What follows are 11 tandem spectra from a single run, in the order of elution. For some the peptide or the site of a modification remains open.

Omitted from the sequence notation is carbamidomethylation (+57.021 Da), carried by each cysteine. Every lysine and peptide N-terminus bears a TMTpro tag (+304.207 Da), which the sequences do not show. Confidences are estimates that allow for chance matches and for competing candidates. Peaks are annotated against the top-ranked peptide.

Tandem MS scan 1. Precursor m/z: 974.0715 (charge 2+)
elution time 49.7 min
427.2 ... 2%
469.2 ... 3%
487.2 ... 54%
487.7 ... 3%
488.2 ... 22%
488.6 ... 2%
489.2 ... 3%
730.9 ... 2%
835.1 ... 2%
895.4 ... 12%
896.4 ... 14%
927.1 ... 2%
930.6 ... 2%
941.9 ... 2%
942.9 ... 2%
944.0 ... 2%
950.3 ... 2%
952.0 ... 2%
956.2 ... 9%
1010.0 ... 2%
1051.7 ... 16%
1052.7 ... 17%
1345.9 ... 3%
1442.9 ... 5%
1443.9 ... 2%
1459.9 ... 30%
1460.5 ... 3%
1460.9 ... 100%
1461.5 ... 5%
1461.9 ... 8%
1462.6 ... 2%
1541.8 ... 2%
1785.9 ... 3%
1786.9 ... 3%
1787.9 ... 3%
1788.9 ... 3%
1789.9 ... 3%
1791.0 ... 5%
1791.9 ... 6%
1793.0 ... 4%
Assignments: 487.2 [y5], 895.4 [y9], 1051.7 [b4], 1459.9 [b8], 469.2 [y5-18], 1442.9 [b8-17], 1443.9 [b8-17 13C]
Putative IDs:
  TVNKPPVDPASGR with an M+1 precursor	possible
Precursor neutral mass: 1946.128 Da (M+1 peak)

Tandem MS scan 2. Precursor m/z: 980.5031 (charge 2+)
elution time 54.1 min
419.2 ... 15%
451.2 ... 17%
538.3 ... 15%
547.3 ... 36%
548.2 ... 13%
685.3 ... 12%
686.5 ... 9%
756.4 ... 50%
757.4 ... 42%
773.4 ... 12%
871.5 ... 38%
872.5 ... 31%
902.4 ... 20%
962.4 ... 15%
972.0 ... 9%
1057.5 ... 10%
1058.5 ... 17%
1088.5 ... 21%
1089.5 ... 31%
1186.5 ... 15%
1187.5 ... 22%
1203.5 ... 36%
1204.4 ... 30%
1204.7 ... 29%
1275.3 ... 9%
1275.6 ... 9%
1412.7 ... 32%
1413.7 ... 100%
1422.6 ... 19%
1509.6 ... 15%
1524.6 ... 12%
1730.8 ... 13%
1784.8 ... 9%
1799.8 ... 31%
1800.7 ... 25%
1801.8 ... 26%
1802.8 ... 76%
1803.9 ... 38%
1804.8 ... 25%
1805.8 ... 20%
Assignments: 451.2 [y1 +K], 538.3 [y2 +S], 685.3 [y3 +F], 756.4 [y4 +A], 871.5 [y5 +D], 1057.5 [y7 +AD], 1186.5 [y8 +E], 1412.7 [y10 +PE], 419.2 [b1 +N], 547.3 [b2 +Q], 773.4 [b4 +PE], 902.4 [b5 +E], 1088.5 [b7 +AD], 1203.5 [b8 +D], 548.2 [b2 13C], 1204.4 [b8 13C]
Putative IDs:
  NQPEEADDAFSK with an M+1 precursor	confident
Mods: only the fixed ones | Monoisotopic mass: 1957.9878 Da | Matched intensity: 37% | Precursor neutral mass: 1958.992 Da (M+1 peak)

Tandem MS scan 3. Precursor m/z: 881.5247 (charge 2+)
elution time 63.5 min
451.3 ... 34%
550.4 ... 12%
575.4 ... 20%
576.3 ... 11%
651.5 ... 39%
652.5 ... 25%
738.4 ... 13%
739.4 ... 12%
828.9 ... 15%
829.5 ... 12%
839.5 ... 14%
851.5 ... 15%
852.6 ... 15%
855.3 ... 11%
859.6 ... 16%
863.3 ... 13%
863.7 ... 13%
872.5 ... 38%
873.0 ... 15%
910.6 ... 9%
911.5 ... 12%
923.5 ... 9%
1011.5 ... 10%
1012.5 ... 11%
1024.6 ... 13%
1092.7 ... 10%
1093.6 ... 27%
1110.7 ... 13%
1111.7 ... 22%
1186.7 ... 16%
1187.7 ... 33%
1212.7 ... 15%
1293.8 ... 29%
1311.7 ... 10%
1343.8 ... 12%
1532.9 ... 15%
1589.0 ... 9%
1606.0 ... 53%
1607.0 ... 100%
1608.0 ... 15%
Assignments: 451.3 [y1 +K], 550.4 [y2 +V], 651.5 [y3 +T], 851.5 [y5 +TV], 1186.7 [y8 +YTA], 575.4 [b3 +NGV], 738.4 [b4 +Y], 839.5 [b5 +T], 910.6 [b6 +A], 1011.5 [b7 +T], 1110.7 [b8 +V], 1092.7 [b8-18], 1093.6 [b8-17], 1293.8 [b10-17], 873.0 [precursor-17^2]
Putative IDs:
  NGVYTATVTVK with an M+1 precursor	confident
Mods: only the fixed ones | Monoisotopic mass: 1760.0329 Da | Matched intensity: 35% | Precursor neutral mass: 1761.035 Da (M+1 peak)

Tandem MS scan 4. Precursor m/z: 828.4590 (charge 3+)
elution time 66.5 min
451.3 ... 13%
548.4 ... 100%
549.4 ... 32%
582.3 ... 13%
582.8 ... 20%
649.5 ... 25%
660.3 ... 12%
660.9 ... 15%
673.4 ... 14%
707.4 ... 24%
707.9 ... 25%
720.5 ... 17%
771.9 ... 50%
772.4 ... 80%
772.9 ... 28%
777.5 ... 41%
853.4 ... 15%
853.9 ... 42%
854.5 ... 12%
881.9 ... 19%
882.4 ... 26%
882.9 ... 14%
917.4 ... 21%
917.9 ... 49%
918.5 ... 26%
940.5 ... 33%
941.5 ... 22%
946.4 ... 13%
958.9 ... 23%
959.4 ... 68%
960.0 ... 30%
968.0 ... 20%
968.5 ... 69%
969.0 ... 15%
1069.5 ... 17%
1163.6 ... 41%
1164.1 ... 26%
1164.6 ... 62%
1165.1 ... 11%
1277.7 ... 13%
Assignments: 451.3 [y1 +K], 548.4 [y2 +P], 649.5 [y3 +T], 720.5 [y4 +A], 777.5 [y5 +G], 940.5 [y6 +Y], 1069.5 [y7 +E], 660.3 [y9^2 +LH], 673.4 [b3 +RPD], 1163.6 [b7], 582.3 [b7^2], 707.9 [b9^2 +LH], 771.9 [b10^2 +E], 853.9 [b11^2 +Y], 882.4 [b12^2 +G], 917.9 [b13^2 +A], 968.5 [b14^2 +T], 549.4 [y2 13C], 941.5 [y6 13C]
Putative IDs:
  RPDVIYDLHEYGATPK with an M+1 precursor	confident
Mods: only the fixed ones | Monoisotopic mass: 2481.3513 Da | Matched intensity: 54% | Precursor neutral mass: 2482.355 Da (M+1 peak)

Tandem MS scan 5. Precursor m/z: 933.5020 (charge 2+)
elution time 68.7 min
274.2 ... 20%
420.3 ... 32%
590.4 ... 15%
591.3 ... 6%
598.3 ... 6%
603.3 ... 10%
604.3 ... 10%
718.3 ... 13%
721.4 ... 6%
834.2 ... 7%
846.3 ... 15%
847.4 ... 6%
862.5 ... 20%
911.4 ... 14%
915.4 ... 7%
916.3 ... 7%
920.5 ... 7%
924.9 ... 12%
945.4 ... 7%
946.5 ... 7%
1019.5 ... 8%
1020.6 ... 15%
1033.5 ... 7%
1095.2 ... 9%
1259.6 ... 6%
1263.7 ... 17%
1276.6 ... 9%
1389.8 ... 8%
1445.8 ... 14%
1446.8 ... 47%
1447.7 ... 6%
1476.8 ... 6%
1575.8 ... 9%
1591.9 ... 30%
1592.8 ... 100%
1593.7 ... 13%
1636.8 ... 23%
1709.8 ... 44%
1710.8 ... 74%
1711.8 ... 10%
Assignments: 274.2 [y2 +VR], 603.3 [y5 +ITD], 920.5 [y8 +STE], 1019.5 [y9 +V], 1276.6 [y11 +QQ[+0.9840]], 1389.8 [y12 +I], 1446.8 [y13 +G], 420.3 [b1 +D], 590.4 [b3 +GI], 718.3 [b4 +Q], 847.4 [b5 +Q[+0.9840]], 946.5 [b6 +V], 1033.5 [b7 +S], 1263.7 [b9 +TE], 1592.8 [b12 +ITD], 1259.6 [y11-17], 1575.8 [b12-17], 591.3 [b3 13C], 1447.7 [y13 13C], 1593.7 [b12 13C]
Putative IDs:
  DGIQQ[+0.9840]VSTEITDVR	likely
  DGIQQVSTEITDVR with an M+1 precursor	unlikely
A deamidated peptide is hard to tell from a heavier isotope of the unmodified one.
Precursor neutral mass: 1864.989 Da

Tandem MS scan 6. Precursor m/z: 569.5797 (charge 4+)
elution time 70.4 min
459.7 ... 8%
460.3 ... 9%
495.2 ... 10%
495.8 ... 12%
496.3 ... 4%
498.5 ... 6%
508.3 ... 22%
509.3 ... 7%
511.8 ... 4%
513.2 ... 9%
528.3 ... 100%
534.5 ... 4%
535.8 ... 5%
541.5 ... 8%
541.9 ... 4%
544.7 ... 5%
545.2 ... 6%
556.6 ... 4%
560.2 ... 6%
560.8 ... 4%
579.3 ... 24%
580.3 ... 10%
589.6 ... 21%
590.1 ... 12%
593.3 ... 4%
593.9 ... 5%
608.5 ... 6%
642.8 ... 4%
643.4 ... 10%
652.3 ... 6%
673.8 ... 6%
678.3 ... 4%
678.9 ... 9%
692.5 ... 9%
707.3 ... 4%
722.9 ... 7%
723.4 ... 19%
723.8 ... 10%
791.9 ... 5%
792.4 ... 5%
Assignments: 508.3 [y2 +GK], 579.3 [y3 +A], 692.5 [y4 +L], 643.4 [y10^2], 678.9 [y11^2 +A], 541.5 [y13^3 +EH], 652.3 [b3 +AFE], 459.7 [b5^2 +EH], 723.4 [b11^2], 528.3 [b12^3 +H], 589.6 [b14^3 +LA], 495.2 [a2 or b6^2], 509.3 [y2 13C], 580.3 [y3 13C]
Putative IDs:
  AFEEHAVTGVVHLAGK with an M+2 precursor	confident
Mods: only the fixed ones | Monoisotopic mass: 2272.2825 Da | Matched intensity: 63% | Precursor neutral mass: 2274.290 Da (M+2 peak)

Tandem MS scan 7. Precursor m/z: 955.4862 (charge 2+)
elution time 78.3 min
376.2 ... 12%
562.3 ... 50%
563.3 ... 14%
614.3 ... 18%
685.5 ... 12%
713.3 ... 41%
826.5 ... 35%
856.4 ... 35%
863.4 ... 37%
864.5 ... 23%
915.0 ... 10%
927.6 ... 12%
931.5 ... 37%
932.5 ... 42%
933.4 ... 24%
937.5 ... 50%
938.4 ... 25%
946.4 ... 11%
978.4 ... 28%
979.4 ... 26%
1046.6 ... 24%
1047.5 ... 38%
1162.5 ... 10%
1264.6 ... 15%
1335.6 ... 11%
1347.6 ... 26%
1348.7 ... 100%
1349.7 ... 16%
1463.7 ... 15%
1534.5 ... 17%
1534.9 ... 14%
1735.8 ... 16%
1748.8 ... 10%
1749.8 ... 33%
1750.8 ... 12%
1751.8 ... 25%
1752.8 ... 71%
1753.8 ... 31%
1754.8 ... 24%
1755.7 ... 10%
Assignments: 931.5 [y9], 1046.6 [y10 +D], 1347.6 [y12 +WD], 376.2 [b1 +A], 562.3 [b3 +AD], 863.4 [b5 +WD], 978.4 [b6 +D], 563.3 [b3 13C], 864.5 [b5 13C]
Putative IDs:
  AADWDDTLAATGLER with an M+1 precursor	likely
Precursor neutral mass: 1908.958 Da (M+1 peak)

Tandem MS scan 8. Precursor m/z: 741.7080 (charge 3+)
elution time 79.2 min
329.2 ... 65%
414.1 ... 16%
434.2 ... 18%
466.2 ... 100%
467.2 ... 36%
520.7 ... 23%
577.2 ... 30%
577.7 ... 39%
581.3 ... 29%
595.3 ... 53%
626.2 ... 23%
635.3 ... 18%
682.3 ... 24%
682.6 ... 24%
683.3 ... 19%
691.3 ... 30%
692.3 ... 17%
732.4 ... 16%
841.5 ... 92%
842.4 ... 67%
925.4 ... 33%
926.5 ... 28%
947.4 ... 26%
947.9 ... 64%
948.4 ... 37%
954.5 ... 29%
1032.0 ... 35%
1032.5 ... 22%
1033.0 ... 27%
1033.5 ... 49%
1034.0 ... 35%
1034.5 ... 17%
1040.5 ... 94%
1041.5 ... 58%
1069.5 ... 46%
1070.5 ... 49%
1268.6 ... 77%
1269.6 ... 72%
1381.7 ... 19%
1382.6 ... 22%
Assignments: 329.2 [y3 +PGR], 466.2 [y4 +H], 595.3 [y5 +E], 841.5 [y7 +VF], 954.5 [y8 +I], 1069.5 [y9 +D], 434.2 [b1 +E], 581.3 [b2 +F], 925.4 [b6], 1040.5 [b7 +D], 520.7 [b7^2], 577.7 [b8^2 +I], 1268.6 [b9 +D], 1381.7 [b10 +I], 691.3 [b10^2], 947.9 [b14^2], 682.6 [b10-18^2], 467.2 [y4 13C], 1041.5 [b7 13C], 1269.6 [b9 13C]
Putative IDs:
  EFTGGEDIDIVFEHPGR with an M+1 precursor	confident
Mods: only the fixed ones | Monoisotopic mass: 2221.0976 Da | Matched intensity: 63% | Precursor neutral mass: 2222.102 Da (M+1 peak)

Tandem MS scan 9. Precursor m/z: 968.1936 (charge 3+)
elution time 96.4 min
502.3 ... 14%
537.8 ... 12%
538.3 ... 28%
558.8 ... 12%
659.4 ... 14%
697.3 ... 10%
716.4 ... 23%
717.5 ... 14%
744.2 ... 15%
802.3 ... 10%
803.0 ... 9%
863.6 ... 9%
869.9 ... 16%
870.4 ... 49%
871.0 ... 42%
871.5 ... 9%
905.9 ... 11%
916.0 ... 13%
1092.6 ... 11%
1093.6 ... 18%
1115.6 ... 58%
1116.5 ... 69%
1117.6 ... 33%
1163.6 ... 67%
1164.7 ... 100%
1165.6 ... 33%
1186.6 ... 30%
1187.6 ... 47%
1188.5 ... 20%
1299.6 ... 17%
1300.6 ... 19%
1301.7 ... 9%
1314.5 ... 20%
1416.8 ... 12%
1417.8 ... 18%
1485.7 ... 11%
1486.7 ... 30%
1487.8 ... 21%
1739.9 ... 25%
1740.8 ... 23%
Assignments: 697.3 [y5], 1115.6 [y9], 1186.6 [y10 +A], 1299.6 [y11 +I], 1485.7 [y12 +W], 870.4 [y15^2 +PGV], 905.9 [y16^2 +A], 1093.6 [y20^2], 659.4 [b4], 716.4 [b5 +G], 863.6 [b6 +F], 1092.6 [b9 +GTA], 1163.6 [b10 +A], 1416.8 [b13 +PGV], 802.3 [b14^2 +W], 717.5 [b5 13C]
Putative IDs:
  LAGLGFGTAAPGVWIAPAHLYEETR with an M+1 precursor	probable
Mods: only the fixed ones | Monoisotopic mass: 2900.5510 Da | Matched intensity: 36% | Precursor neutral mass: 2901.559 Da (M+1 peak)

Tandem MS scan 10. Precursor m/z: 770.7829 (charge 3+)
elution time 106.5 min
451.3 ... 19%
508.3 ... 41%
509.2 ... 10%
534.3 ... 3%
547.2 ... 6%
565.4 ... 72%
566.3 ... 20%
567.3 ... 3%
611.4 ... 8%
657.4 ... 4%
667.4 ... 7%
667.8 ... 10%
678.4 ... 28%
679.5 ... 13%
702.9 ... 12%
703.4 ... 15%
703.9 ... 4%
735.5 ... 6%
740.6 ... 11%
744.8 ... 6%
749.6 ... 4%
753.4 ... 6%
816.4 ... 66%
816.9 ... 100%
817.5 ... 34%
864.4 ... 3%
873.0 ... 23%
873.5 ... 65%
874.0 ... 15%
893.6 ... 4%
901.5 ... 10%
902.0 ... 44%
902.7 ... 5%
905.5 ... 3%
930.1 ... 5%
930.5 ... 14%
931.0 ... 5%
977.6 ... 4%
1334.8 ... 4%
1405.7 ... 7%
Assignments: 451.3 [y1 +K], 508.3 [y2 +G], 565.4 [y3 +G], 678.4 [y4 +L], 905.5 [y6 +QV], 744.8 [y12^2], 534.3 [b3 +ASA], 667.8 [b12^2], 702.9 [b13^2 +A], 816.9 [b15^2 +QV], 873.5 [b16^2 +L], 901.5 [b17^2 +G], 930.5 [b18^2 +G], 547.2 [y3-18], 735.5 [y12-18^2], 509.2 [y2 13C], 566.3 [y3 13C], 679.5 [y4 13C]
Putative IDs:
  ASASSGGLGDLLAQVLGGK with an M+1 precursor	probable
Mods: only the fixed ones | Monoisotopic mass: 2308.3248 Da | Matched intensity: 61% | Precursor neutral mass: 2309.327 Da (M+1 peak)

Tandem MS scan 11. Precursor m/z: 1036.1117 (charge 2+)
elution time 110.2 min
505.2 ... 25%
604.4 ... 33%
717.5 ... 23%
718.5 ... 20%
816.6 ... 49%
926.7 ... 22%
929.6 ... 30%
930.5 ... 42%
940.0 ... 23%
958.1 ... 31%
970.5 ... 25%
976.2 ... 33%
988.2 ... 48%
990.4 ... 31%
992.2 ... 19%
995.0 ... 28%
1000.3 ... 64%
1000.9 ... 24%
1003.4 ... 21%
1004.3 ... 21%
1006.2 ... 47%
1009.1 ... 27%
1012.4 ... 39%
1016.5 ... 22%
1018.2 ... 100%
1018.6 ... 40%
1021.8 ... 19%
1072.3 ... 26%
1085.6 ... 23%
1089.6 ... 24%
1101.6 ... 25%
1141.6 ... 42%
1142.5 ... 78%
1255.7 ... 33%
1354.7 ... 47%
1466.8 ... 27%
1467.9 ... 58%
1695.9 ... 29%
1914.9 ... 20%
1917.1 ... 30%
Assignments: 1141.6 [y11], 1466.8 [y14 +LVL], 505.2 [b2 +AE], 604.4 [b3 +V], 717.5 [b4 +L], 816.6 [b5 +V], 929.6 [b6 +L], 1101.6 [b8 +GD]
Putative IDs:
  AEVLVLGDELLTAGLPR with an M+1 precursor	likely
Precursor neutral mass: 2070.209 Da (M+1 peak)

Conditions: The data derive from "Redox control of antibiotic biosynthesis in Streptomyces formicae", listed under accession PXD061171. The biological material was derived from Streptomyces formicae. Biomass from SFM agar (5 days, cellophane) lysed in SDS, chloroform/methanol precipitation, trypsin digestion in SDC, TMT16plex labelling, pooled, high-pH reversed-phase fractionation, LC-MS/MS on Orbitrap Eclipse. Sample conditions: material: whole-cell biomass; medium: SFM agar; time: 5 days growth. Proteolysis: trypsin. Mass spectrometer Orbitrap Eclipse, fragmentation CID. Fragments were measured at unit resolution, so match them within 0.5 m/z.